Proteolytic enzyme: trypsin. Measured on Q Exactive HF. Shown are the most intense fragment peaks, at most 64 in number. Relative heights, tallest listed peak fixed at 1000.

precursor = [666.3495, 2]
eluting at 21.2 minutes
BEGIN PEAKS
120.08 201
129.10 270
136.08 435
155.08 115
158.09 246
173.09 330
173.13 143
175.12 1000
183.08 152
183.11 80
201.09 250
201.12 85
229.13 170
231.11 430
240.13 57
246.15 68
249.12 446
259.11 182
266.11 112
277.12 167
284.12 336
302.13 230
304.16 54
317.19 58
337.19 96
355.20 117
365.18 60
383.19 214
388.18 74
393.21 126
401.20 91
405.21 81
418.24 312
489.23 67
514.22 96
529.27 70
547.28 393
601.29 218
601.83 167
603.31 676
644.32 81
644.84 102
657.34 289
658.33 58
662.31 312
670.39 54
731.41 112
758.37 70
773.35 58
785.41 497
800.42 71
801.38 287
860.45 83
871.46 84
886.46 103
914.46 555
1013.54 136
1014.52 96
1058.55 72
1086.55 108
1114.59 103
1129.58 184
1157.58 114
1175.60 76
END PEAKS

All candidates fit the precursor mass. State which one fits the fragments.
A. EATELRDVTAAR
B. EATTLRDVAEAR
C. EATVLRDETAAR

(C)
A count of matched b and y ions gives 10 for A, 8 for B and 16 for C.

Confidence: near certain, 99%
Fragment annotation: y1 at 175.12; y2 at 246.15; y3 at 317.19; y4 at 418.24; y5 at 547.28; y6 at 662.31; y11^2 at 601.83; b2 at 201.09; b3 at 302.13; b4 at 401.20; b6 at 670.39; b7 at 785.41; b7^2 at 393.21; b8 at 914.46; b10 at 1086.55; b11 at 1157.58; y1-17 at 158.09; y2-17 at 229.13; y5-18 at 529.27; y7-17 at 801.38; y9-17 at 1013.54; y10-17 at 1114.59; b2-18 at 183.08; b3-18 at 284.12; b4-18 at 383.19; a2 at 173.09; a8 at 886.46; a10 at 1058.55; a11 at 1129.58; parent-18^2 at 657.34; internal-TV-28 at 173.13; internal-TV-18 at 183.11; internal-TV at 201.12